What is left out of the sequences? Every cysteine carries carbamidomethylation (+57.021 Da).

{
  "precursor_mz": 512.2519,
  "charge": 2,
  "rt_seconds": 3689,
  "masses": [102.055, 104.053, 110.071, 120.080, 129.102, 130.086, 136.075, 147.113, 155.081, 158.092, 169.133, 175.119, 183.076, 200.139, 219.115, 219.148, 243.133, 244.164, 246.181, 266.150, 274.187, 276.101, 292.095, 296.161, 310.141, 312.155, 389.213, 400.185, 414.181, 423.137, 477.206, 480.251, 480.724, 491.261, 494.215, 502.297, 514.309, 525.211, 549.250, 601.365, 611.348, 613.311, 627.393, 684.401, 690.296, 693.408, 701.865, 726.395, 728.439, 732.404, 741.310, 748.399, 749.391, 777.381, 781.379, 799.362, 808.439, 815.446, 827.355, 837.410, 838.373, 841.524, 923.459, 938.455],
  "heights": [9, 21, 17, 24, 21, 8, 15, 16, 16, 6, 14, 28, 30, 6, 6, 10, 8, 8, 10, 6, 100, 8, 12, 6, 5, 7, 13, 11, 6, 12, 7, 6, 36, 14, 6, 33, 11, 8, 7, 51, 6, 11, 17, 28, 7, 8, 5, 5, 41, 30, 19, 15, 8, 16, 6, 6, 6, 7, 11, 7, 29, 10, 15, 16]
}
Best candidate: SGMM(ox)VIDVR (prob. 55%); or SGM(ox)MVIDVR (prob. 45%)
The site of the modification is ambiguous.
Neutral mass: 1022.489 Da
Matched peaks (first sequence):
104.053	immonium M
158.092	y1-NH3
175.119	y1
274.187	y2
276.101	b3
389.213	y3
423.137	b4
480.251	p-CH4SO 2+
502.297	y4
601.365	y5
684.401	y6-CH4SO
748.399	y6
815.446	y7-CH4SO

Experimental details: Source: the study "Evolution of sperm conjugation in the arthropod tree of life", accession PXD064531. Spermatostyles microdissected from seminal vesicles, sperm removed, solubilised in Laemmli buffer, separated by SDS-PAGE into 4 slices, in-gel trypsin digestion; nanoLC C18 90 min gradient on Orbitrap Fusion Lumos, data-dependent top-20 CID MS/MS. Sample details: organism: Cuerna striata; material: spermatostyles (pooled from several males); extract: SDS-PAGE gel slice, in-gel tryptic digest; fraction: gel slice 4. The digesting enzyme was trypsin. Instrument = Orbitrap Fusion Lumos.